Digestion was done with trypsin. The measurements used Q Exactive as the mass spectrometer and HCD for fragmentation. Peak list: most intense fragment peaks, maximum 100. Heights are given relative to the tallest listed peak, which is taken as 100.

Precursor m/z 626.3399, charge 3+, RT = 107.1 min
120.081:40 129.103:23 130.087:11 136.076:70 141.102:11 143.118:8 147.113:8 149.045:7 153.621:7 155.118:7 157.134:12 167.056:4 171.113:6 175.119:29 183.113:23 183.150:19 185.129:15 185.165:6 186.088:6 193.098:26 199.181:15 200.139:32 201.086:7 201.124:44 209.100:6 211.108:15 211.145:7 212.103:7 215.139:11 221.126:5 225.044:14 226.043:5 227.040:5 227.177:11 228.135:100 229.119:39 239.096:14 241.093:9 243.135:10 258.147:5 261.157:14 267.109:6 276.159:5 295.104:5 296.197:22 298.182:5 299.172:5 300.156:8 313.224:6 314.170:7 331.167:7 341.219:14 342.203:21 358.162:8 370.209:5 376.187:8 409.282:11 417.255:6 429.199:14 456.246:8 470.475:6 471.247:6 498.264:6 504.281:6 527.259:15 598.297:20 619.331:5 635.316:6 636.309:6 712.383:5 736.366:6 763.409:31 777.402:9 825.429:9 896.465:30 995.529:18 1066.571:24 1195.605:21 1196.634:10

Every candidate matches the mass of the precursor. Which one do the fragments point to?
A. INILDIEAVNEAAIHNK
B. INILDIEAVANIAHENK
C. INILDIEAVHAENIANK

INILDIEAVANIAHENK, listed as B. Number of matched b and y ions: 10 for A, 12 for B and 10 for C.

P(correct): 99%
Matched peaks:
* 147.113 = y1
* 261.157 = y2
* 527.259 = y4
* 598.297 = y5
* 825.429 = y7
* 896.465 = y8
* 995.529 = y9
* 498.264 = y9++
* 1066.571 = y10
* 1195.605 = y11
* 228.135 = b2
* 341.219 = b3
* 129.103 = y1-H2O
* 130.087 = y1-NH3
* 211.108 = b2-NH3
* 200.139 = a2
* 313.224 = a3
* 299.172 = int. ANI
* 300.156 = int. EAV
* 314.170 = int. IEA
* 342.203 = int. ILD
* 358.162 = int. DIE
* 370.209 = int. ANIA
* 429.199 = int. DIEA
* 456.246 = int. NILD
* 471.247 = int. LDIE